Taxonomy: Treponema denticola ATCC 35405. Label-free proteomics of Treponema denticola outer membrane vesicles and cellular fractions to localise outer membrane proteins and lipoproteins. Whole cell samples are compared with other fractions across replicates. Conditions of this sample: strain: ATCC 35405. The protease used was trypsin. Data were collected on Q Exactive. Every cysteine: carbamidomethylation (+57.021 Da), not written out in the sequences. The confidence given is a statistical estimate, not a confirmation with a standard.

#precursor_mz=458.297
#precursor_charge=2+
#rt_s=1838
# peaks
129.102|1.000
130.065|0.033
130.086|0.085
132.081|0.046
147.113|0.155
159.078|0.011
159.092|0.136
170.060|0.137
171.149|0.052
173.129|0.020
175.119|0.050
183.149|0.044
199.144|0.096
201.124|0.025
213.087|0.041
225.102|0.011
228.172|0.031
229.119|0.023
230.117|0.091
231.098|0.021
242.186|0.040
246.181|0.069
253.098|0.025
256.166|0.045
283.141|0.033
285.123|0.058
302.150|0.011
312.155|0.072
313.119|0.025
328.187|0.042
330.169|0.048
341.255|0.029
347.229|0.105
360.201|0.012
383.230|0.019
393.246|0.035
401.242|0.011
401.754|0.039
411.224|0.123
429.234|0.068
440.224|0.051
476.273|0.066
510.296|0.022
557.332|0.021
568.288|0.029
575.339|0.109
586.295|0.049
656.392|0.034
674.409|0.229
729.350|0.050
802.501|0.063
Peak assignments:
- y1-H2O+, 129.102
- y1-NH3+, 130.086
- y1+, 147.113
- y2-H2O+, 228.172
- b2+, 242.186
- y2+, 246.181
- internal VVE, 328.187
- b3+, 341.255
- y3+, 347.229
- y7-NH3++, 393.246
- y7++, 401.754
- internal VVET, 429.234
- y4+, 476.273
- y5-H2O+, 557.332
- y5+, 575.339
- y6-H2O+, 656.392
- y6+, 674.409
- y7+, 802.501
Putative peptide: IKVVETVK
Estimated confidence: 0.99
Chemical formula: C42H78N10O12
Monoisotopic mass: 914.5801 Da
Matched intensity: 59%
Backbone bonds with an ion: 7 of 7
Taxon: Treponema denticola
Precursor neutral mass: 914.579 Da
Residues whose order the peaks leave open: none